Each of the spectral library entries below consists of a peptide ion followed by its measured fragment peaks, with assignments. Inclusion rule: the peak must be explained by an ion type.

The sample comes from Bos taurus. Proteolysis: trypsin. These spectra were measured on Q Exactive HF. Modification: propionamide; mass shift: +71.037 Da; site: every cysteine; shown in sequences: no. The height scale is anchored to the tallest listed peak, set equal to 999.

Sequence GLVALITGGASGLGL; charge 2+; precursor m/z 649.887
132.102=336 y1
143.118=757 a2
171.112=595 b2
189.123=999 y2
215.141=168 internal IT
270.182=641 b3
341.218=691 b4
426.310=340 a5
446.258=255 y5
454.300=554 b5
732.388=274 y9
Confidence: 0.99